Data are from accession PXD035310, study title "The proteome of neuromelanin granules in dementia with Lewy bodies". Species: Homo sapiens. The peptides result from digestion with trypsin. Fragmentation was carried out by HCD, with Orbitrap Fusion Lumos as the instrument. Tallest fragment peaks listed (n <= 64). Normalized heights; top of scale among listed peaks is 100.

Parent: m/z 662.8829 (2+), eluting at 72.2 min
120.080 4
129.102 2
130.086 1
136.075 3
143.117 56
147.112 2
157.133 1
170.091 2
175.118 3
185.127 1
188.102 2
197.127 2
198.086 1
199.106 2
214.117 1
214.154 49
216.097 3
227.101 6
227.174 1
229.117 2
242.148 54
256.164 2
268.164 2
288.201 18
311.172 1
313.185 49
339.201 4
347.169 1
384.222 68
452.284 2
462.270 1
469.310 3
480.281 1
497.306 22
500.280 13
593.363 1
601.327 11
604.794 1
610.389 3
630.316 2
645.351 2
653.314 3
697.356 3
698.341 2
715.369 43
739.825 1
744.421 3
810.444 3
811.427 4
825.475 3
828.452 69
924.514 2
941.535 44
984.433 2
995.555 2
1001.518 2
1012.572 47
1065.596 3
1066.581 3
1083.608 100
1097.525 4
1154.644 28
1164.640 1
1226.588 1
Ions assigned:
- y1 +R, 175.118
- y2 +L, 288.201
- y4 +PD, 500.280
- y5 +T, 601.327
- y6 +N, 715.369
- y7 +L, 828.452
- y8 +I, 941.535
- y9 +A, 1012.572
- y10 +A, 1083.608
- y11 +A, 1154.644
- b2 +[Carbamidomethyl]-IA, 242.148
- b3 +A, 313.185
- b4 +A, 384.222
- b5 +I, 497.306
- b6 +L, 610.389
- b8 +NT, 825.475
- y6-H2O, 697.356
- y6-NH3, 698.341
- y7-H2O, 810.444
- y7-NH3, 811.427
- y8-NH3, 924.514
- y8-H2O^2+, 462.270
- y9-NH3, 995.555
- y10-H2O, 1065.596
- y10-NH3, 1066.581
- a1, 143.117
- a2, 214.154
- a5, 469.310
- int(AI-CO), 157.133
- int(AI), 185.127
- int(NT-CO), 188.102
- int(NT-H2O), 198.086
- int(TP), 199.106
- int(AAA), 214.117
- int(NT), 216.097
- int(IL), 227.174
- int(DL), 229.117
- int(AAI), 256.164
ID: [Carbamidomethyl]-IAAAILNTPDLR (likely)
Neutral mass: 1323.751 Da